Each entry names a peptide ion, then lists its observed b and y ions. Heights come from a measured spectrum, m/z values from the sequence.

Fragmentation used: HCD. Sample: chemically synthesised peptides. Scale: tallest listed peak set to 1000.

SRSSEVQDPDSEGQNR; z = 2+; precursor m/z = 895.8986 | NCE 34
'175.119' '90' [y1]
'244.140' '50' [b2]
'474.242' '150' [y4]
'547.247' '110' [b5]
'646.315' '50' [b6]
'690.317' '420' [y6]
'774.374' '30' [b7]
'889.401' '1000' [b8]
'902.396' '950' [y8]
'1017.423' '50' [y9]
'1101.481' '170' [b10]
'1244.550' '40' [y11]
'1317.555' '50' [b12]
'1547.657' '40' [y14]

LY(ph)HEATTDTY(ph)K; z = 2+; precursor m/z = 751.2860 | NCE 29
'147.113' '120' [y1]
'357.121' '190' [b2]
'390.142' '150' [y2]
'491.190' '350' [y3]
'494.180' '350' [b3]
'573.229' '1000' [y9 2+]
'623.223' '190' [b4]
'694.260' '300' [b5]
'694.744' '130' [y10 2+]
'808.312' '120' [y6]
'879.350' '540' [y7]
'1008.392' '140' [y8]
'1011.382' '130' [b8]
'1145.451' '140' [y9]

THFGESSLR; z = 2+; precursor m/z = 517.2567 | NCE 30
'175.119' '50' [y1]
'239.114' '660' [b2]
'386.182' '150' [b3]
'462.267' '80' [y4]
'466.733' '310' [y8 2+]
'591.310' '30' [y5]
'648.331' '400' [y6]
'795.400' '1000' [y7]

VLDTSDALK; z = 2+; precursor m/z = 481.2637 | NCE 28
'147.113' '20' [y1]
'213.160' '220' [b2]
'260.197' '30' [y2]
'328.187' '30' [b3]
'331.234' '40' [y3]
'431.729' '20' [y8 2+]
'446.261' '20' [y4]
'533.293' '40' [y5]
'634.341' '160' [y6]
'749.368' '1000' [y7]
'862.452' '270' [y8]

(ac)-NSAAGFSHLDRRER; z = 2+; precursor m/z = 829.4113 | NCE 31
'175.119' '1000' [y1]
'244.093' '80' [b2]
'304.162' '100' [y2]
'315.130' '160' [b3]
'386.167' '100' [b4]
'443.188' '140' [b5]
'460.263' '150' [y3]
'491.270' '40' [y7 2+]
'590.257' '30' [b6]
'616.364' '500' [y4]
'677.834' '120' [b12 2+]
'742.355' '940' [b13 2+]
'927.432' '70' [b9]
'1042.459' '550' [b10]
'1198.560' '70' [b11]
'1354.661' '180' [b12]
'1483.704' '100' [b13]

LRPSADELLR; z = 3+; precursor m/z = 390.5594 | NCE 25
'175.119' '330' [y1]
'201.147' '80' [y3 2+]
'227.642' '30' [b4 2+]
'263.161' '90' [b5 2+]
'270.192' '350' [b2]
'288.203' '1000' [y2]
'320.674' '160' [b6 2+]
'323.182' '60' [y5 2+]
'385.196' '120' [b7 2+]
'401.287' '920' [y3]
'441.738' '80' [b8 2+]
'450.743' '90' [y8 2+]
'454.277' '280' [b4]
'525.314' '480' [b5]
'528.793' '80' [y9 2+]
'530.330' '580' [y4]
'640.341' '570' [b6]
'645.357' '370' [y5]
'716.394' '30' [y6]
'769.384' '430' [b7]
'803.426' '20' [y7]
'882.468' '30' [b8]

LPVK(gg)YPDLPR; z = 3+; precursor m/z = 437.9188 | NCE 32
'136.589' '20' [y2 2+]
'175.119' '120' [y1]
'211.144' '100' [b2]
'272.172' '370' [y2]
'276.679' '20' [b4 2+]
'299.171' '310' [y5 2+]
'310.213' '30' [b3]
'380.703' '10' [y6 2+]
'385.256' '650' [y3]
'500.283' '440' [y4]
'501.772' '40' [y7 2+]
'551.306' '30' [y8 2+]
'552.350' '90' [b4]
'597.336' '1000' [y5]
'599.833' '110' [y9 2+]
'715.414' '80' [b5]
'760.399' '290' [y6]
'927.493' '10' [b7]
'1002.537' '100' [y7]
'1101.605' '20' [y8]

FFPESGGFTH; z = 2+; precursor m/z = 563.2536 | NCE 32
'156.077' '520' [y1]
'257.124' '170' [y2]
'295.144' '90' [b2]
'404.193' '60' [y3]
'416.185' '1000' [y8 2+]
'461.214' '50' [y4]
'489.719' '40' [y9 2+]
'518.236' '150' [y5]
'605.268' '560' [y6]
'734.310' '270' [y7]
'831.363' '820' [y8]